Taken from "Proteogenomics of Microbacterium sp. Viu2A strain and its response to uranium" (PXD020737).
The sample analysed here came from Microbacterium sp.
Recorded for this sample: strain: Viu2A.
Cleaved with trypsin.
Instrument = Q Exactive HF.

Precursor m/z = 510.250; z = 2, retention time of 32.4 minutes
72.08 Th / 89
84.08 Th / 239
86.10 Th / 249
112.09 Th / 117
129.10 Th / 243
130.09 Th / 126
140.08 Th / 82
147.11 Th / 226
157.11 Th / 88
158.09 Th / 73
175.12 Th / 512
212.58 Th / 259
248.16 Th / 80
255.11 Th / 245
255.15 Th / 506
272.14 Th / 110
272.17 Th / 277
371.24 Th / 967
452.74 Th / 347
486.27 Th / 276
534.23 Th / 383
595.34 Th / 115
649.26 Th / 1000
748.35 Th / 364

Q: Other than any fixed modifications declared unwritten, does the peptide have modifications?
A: The answer is no.

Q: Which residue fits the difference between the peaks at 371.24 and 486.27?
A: The gap amounts to 115.03; the matching residue is aspartate (D) at residue mass 115.03.

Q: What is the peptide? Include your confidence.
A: DRFDDVPR
Confidence: very strong, 99%

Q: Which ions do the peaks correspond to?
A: 72.08 Imm-V | 112.09 Imm-R-NH3 | 157.11 y1-H2O | 158.09 y1-NH3 | 175.12 y1 | 255.11 b2-NH3 | 255.15 y2-NH3 | 272.14 b2 | 272.17 y2 | 371.24 y3 | 452.74 y7++ | 486.27 y4 | 534.23 b4 | 649.26 b5